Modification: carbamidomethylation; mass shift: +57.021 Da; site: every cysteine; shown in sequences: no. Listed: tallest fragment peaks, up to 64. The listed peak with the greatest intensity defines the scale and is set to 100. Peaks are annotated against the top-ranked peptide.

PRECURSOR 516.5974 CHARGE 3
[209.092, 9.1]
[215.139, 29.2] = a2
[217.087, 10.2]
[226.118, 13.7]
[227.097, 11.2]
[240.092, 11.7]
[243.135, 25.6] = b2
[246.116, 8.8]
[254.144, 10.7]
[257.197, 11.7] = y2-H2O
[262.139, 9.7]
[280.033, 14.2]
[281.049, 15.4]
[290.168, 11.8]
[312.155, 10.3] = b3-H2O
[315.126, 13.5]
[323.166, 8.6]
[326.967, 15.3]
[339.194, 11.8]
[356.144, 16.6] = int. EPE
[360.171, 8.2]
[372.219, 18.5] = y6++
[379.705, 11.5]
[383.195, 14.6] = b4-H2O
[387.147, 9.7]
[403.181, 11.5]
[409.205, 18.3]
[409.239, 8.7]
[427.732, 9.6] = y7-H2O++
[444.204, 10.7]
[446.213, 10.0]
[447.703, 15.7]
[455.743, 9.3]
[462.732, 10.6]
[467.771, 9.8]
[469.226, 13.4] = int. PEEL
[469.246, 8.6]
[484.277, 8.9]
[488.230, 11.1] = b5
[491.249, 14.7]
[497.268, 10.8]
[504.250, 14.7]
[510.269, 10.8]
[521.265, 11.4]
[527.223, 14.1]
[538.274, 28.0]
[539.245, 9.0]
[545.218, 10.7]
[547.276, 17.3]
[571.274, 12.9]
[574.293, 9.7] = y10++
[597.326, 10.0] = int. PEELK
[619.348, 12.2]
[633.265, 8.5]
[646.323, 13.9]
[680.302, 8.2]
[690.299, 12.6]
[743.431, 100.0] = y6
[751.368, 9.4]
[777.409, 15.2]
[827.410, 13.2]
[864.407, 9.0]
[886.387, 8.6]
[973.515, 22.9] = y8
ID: LESASSTEPEELKK
Match confidence: 0.90
Mods: none
Chemical formula: C65H110N16O27
Calculated monoisotopic mass: 1546.7726 Da
Cleavages seen: 5 of 13
Residues the ladder does not order: L1-E2, S3-A4, T7-E8, P9-K14

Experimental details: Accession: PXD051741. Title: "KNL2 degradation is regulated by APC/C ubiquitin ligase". Material from Arabidopsis thaliana was analysed. Sample conditions: extract: IgG bead affinity purification, in-gel tryptic digest. The peptides result from digestion with trypsin. Source instrument: maXis.